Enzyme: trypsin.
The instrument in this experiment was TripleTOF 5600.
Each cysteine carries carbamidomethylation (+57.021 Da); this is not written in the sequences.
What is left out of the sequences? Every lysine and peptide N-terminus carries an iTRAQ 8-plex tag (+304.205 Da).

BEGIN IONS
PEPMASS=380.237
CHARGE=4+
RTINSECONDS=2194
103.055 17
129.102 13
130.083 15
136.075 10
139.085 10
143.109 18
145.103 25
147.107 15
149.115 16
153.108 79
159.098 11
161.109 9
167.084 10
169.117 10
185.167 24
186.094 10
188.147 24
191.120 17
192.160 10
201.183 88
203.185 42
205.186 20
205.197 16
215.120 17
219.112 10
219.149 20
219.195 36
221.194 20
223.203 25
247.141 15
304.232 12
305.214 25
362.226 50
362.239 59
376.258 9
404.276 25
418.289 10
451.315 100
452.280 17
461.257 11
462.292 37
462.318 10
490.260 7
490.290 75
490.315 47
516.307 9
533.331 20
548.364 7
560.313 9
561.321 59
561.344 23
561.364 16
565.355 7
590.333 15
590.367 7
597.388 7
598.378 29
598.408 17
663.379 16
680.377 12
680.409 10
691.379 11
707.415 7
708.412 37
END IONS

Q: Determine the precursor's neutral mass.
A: 1516.919 Da, obtained as 4 × (m/z − 1.00728).

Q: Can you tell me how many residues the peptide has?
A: Its length is 8 residues.

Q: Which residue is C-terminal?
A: K = lysine.

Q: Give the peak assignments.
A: 451.315 y1+ +K | 598.378 y2+ +F | 362.239 b1+ +G | 490.290 b2+ +Q | 561.321 b3+ +A | 708.412 b4+ +F | 691.379 b4-NH3+ | 462.292 a2+ | 533.331 a3+ | 305.214 cleaved tag

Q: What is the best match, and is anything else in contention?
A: GQAFVIFK (confidence 99%)

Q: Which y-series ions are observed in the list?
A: y1 and y2.